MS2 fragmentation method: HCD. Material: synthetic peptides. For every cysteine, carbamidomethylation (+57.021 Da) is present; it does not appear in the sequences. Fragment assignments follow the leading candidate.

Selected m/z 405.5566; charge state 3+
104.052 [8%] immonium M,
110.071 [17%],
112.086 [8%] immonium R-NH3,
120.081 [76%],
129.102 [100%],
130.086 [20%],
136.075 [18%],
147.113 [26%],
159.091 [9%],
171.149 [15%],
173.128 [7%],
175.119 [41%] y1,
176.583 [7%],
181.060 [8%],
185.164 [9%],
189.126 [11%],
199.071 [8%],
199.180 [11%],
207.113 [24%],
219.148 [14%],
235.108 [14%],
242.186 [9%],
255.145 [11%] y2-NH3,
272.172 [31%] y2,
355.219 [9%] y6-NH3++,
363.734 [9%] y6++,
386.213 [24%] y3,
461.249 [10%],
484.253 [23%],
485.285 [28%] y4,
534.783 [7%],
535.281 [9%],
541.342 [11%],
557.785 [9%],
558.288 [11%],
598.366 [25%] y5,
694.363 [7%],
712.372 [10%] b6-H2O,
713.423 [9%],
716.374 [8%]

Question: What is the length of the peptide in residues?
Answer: Its length is 10 residues.

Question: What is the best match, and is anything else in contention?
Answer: EDMLKIVNPR
ID confidence: firm, 99%

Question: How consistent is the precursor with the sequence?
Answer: Expected m/z 405.5569; deviation -0.8 ppm.

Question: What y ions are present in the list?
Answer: y1, y2, y3, y4, y5 and y6.